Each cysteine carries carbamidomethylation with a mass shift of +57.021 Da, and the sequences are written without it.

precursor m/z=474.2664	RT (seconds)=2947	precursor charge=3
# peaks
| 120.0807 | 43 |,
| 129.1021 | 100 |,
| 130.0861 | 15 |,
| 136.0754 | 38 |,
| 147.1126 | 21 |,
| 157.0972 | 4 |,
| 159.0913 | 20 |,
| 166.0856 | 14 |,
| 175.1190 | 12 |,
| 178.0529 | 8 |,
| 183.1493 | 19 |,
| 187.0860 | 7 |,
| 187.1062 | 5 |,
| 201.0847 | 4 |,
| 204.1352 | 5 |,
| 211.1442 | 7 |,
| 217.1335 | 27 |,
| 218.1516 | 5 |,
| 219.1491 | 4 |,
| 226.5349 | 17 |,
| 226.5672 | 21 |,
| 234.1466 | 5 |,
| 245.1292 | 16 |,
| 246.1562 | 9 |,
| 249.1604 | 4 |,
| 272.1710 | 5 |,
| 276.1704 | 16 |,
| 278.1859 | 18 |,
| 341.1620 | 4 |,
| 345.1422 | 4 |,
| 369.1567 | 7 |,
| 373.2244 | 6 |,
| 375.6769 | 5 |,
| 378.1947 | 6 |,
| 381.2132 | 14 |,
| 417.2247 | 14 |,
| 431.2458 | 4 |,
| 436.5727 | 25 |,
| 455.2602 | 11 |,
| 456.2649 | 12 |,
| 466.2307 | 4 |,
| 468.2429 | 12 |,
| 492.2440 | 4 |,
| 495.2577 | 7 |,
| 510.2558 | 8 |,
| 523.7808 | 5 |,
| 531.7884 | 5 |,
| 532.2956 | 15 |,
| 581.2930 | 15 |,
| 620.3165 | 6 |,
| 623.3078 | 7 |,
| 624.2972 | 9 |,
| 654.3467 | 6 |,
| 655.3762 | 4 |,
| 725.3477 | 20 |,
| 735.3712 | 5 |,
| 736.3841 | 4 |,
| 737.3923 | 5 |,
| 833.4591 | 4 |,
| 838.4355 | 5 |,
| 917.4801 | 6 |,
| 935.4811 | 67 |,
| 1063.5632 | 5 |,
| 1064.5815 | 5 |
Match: LPFKPITENYAK [secure]
Theoretical neutral mass: 1419.7762 Da
Intensity explained: 65%
Backbone bonds with an ion: 11 of 11
Protein match: Diguanylate cyclase (GGDEF) domain-containing protein (Ferpe_1152, H9UCK9)
Protein positions: 30-41
Taxon: Fervidobacterium pennivorans
Neutral mass: 1419.777 Da
Residues whose order the peaks leave open: none
Matched peaks: 147.1126: y(1); 218.1516: y(2); 381.2132: y(3); 495.2577: y(4); 624.2972: y(5); 725.3477: y(6); 838.4355: y(7); 935.4811: y(8); 468.2429: y(8) 2+; 1063.5632: y(9); 532.2956: y(9) 2+; 654.3467: y(11) 2+; 436.5727: y(11) 3+; 211.1442: b(2); 129.1021: y(1)-H2O; 130.0861: y(1)-NH3; 917.4801: y(8)-H2O; 523.7808: y(9)-NH3 2+; 455.2602: b(8)-NH3 2+; 183.1493: a(2); 217.1335: PF-CO internal; 245.1292: PF internal; 276.1704: FK internal; 345.1422: TEN internal; 373.2244: PFK internal; 120.0807: imm F; 136.0754: imm Y

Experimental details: Taxonomy: Fervidobacterium pennivorans DSM 9078. Experimental condition: strain: DSM 9078; genome: CP003260. Proteins were cut into peptides with trypsin. What were the spectra measured on? Orbitrap Exploris 480.